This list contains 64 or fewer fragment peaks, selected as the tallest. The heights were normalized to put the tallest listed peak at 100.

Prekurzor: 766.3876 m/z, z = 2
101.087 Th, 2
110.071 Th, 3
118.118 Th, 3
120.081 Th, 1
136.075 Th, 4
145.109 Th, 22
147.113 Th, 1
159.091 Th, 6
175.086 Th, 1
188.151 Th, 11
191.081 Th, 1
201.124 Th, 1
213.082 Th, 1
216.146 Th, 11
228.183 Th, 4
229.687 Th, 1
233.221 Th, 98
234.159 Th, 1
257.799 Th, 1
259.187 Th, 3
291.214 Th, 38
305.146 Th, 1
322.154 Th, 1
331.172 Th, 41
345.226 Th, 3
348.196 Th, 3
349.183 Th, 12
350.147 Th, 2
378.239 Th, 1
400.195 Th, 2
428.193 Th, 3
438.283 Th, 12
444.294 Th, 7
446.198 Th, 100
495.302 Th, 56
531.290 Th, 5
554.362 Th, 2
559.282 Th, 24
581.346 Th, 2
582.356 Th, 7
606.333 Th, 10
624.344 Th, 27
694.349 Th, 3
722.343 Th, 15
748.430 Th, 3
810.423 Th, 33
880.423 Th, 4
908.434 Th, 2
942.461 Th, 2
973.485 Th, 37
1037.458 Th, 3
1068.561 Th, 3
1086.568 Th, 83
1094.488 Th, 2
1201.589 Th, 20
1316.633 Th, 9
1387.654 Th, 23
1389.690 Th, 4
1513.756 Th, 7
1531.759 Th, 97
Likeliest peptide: (itraq4)-ADN(deam)LYWEGFK(itraq4) (confidence 0.99)
Mods: an iTRAQ 4-plex tag on the N-terminus, deamidation on N3 and an iTRAQ 4-plex tag on K10
Molecular formula: C67[13C]6H102N14[15N]2O20
Theoretical neutral mass: 1530.7598 Da
Mass error: +0.5 ppm
Cleavages seen: 9 of 9
Observed mass: 1530.761 Da
Labelled peaks: 291.214 (y1) | 438.283 (y2) | 495.302 (y3) | 624.344 (y4) | 810.423 (y5) | 973.485 (y6) | 1086.568 (y7) | 1201.589 (y8) | 1316.633 (y9) | 216.146 (b1) | 331.172 (b2) | 446.198 (b3) | 559.282 (b4) | 722.343 (b5) | 1037.458 (b7) | 1094.488 (b8) | 606.333 (y4-H2O) | 1068.561 (y7-H2O) | 428.193 (b3-H2O) | 188.151 (a1) | 531.290 (a4) | 694.349 (a5) | 1531.759 (prec) | 322.154 (internal YW-CO) | 350.147 (internal YW) | 120.081 (Imm-F) | 136.075 (Imm-Y) | 159.091 (Imm-W) | 145.109 (cleaved tag)

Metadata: The study's record names Triticum aestivum and Triticum turgidum subsp. durum. The sample: material: wholemeal flour (grain); extract: total extractable protein (50% 1-propanol, Tris-HCl, DTT), tryptic peptides; itraq mix: control cultivar (114, 116) and ATI-silenced line (115, 117). The digest was prepared with trypsin. MS instrument: Q Exactive HF.